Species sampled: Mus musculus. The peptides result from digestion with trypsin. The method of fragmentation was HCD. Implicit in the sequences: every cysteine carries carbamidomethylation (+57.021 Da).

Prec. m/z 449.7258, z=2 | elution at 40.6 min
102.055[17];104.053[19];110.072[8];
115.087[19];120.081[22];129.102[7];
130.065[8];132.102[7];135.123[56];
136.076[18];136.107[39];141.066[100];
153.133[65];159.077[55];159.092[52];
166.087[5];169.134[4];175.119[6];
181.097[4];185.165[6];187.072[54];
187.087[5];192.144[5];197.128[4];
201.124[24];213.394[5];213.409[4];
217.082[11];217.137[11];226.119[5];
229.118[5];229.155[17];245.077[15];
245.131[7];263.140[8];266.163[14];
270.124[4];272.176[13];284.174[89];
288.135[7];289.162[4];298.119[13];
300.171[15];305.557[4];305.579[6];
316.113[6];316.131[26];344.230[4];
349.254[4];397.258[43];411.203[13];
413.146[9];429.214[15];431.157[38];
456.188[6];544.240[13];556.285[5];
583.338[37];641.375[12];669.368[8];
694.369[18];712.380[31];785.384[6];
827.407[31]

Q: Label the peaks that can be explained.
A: 102.055 (imm(E)); 104.053 (imm(M)); 135.123 (y1-H2O); 136.107 (y1-NH3); 153.133 (y1); 159.077 (a2); 159.092 (imm(W)); 187.072 (b2); 217.082 (int DE-CO); 217.137 (int LM-CO); 245.077 (int DE); 245.131 (int LM); 266.163 (y2-H2O); 272.176 (int WL-CO); 284.174 (y2); 288.135 (int EW-CO); 298.119 (int EW-H2O); 300.171 (int WL); 316.113 (b3); 316.131 (int EW); 397.258 (y3); 411.203 (int EWL-H2O); 413.146 (int DEW-H2O); 429.214 (int EWL); 431.157 (int DEW); 544.240 (int DEWL); 583.338 (y4); 694.369 (y5-H2O); 712.380 (y5); 827.407 (y6)

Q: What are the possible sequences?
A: ADEWLMK(+6.02) 99%

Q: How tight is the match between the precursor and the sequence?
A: The m/z calculates to 449.7254, so the error is +1.0 ppm.

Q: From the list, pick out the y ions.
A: y1, y2, y3, y4, y5 and y6.

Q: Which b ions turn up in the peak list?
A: b2 and b3.